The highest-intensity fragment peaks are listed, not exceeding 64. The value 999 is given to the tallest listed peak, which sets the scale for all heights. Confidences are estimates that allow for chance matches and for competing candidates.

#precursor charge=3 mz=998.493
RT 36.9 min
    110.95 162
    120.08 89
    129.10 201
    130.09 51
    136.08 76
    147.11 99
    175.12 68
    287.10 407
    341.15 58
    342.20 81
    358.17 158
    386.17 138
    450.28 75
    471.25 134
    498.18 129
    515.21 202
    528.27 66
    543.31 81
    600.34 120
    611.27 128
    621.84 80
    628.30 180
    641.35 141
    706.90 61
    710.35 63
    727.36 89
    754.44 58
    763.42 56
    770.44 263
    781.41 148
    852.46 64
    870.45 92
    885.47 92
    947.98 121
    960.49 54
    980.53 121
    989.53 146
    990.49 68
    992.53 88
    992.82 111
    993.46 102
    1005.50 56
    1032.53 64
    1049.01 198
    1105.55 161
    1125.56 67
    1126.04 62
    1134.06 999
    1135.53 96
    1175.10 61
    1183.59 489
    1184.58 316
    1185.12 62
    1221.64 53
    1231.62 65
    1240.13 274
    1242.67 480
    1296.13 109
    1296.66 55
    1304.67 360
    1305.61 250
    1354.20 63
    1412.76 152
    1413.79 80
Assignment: DGNVELVGLSDMNKDRLNEVSEEFGVK, 90%
Mods: none | Monoisotopic mass: 2992.4448 Da | Share of listed intensity explained: 56% | Cleavages seen: 11 of 26 | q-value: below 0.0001 | Source protein: UDP-N-acetylglucosamine 3-dehydrogenase (MMP0352, Q6M0B9) | Residues: 26-52 | Neutral mass: 2992.457 Da | Stretches of unproven order: D1-N3, M12-E23, F24-V26
Peak annotations: 1134.06: y20²⁺ | 1183.59: y21²⁺ | 287.10: b3 | 1304.67: y23²⁺ | 1240.13: y22²⁺ | 515.21: b5 | 129.10: y1-H2O | 1049.01: y18²⁺ | 628.30: b6 | 1105.55: y19²⁺ | 358.17: a4 | 386.17: b4 | 498.18: b5-NH3 | 611.27: b6-NH3 | 947.98: y16²⁺ | 992.82: p-NH3³⁺ | 1296.13: y23-NH3²⁺ | 147.11: y1 | 727.36: b7 | 120.08: imm. F | 342.20: VEL internal | 450.28: y4 | 1125.56: y20-NH3²⁺ | 1231.62: y22-NH3²⁺ | 710.35: b7-NH3 | 1354.20: y24²⁺ | 1175.10: y21-NH3²⁺ | 1005.50: y17²⁺ | 130.09: y1-NH3

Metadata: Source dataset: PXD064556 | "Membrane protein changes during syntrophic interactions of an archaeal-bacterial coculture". The study covers Nitratidesulfovibrio vulgaris str. Hildenborough and Methanococcus maripaludis S2. Conditions of this sample: material: whole cells; medium: CCMA medium, anaerobic, 37 °C; time: stationary phase. Proteins were cut into peptides with trypsin. MS instrument: Orbitrap Exploris 480 | fragmentation: HCD.